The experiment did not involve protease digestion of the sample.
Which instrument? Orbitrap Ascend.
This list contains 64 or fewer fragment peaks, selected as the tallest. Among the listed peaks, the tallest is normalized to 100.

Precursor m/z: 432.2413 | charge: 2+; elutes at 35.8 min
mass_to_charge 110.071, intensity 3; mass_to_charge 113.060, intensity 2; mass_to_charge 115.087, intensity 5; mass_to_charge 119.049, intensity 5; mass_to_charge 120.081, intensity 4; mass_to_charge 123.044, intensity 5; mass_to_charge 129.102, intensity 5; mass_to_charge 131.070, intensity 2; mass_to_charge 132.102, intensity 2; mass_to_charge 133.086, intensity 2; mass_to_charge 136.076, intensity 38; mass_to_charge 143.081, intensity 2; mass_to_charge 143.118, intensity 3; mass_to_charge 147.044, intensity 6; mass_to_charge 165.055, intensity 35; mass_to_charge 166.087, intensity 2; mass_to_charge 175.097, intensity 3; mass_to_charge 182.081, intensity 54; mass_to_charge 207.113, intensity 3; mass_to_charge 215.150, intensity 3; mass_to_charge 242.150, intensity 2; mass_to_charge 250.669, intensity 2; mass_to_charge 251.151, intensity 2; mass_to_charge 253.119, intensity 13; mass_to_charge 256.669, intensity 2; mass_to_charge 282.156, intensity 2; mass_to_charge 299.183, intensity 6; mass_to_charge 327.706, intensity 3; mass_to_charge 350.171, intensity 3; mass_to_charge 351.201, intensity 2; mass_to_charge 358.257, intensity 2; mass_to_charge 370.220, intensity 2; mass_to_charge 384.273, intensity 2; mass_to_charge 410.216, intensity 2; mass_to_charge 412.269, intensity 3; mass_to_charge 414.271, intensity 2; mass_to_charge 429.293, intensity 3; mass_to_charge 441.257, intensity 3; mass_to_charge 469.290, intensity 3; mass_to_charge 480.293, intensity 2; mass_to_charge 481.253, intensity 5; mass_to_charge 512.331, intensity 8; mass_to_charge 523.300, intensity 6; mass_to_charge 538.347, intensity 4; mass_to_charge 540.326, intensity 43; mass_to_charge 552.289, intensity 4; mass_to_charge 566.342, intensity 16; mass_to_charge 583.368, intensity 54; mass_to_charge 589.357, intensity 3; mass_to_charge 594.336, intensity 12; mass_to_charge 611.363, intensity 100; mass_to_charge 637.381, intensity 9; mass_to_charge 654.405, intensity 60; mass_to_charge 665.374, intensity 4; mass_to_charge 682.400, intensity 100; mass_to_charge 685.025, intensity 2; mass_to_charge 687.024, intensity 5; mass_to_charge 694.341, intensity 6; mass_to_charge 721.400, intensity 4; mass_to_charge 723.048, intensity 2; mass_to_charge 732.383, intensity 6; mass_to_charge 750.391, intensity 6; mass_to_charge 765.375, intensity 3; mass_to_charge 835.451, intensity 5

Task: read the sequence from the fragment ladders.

The precursor is at m/z 432.2413, its charge is 2+, and its neutral mass is 862.468 Da.

y fragments, read from the C-terminus, starting with one water and one proton (19.018):
y1 182.081: +163.063 = Y
y2 253.119: +71.038 = A
y(n) 721.400: +468.281 = residues not identified by this step
How far from the last y ion to MH+? 142.08 = possibly A + A

b ions: N-terminus first, starting mass one proton (1.007):
b2 143.081: +142.074 = possibly A + A
b3 299.183: +156.102 = R
b4 412.269: +113.086 = L/I
b5 540.326: +128.057 = Q
b6 611.363: +71.037 = A
b7 682.400: +71.037 = A
From the last b ion to the whole peptide (MH+, less water): 163.06 = Y

Together the steps give <gap 142.074>RLQAAY, with each open stretch written as its mass. Read L as L or I.

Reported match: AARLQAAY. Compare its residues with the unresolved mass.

The gap of 142.074 is AA, calculated 142.074.
Calculated mass 862.466 Da; observed 862.468 Da.

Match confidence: 99%
Peaks accounted for:
115.09	a2
136.08	Y immonium
143.08	b2
182.08	y1
242.15	int(LQ)
253.12	y2
282.16	b3-NH3
299.18	b3
384.27	a4
412.27	b4
469.29	int(ARLQ)
512.33	a5
523.30	b5-NH3
540.33	b5
583.37	a6
594.34	b6-NH3
611.36	b6
654.41	a7
665.37	b7-NH3
682.40	b7
721.40	y6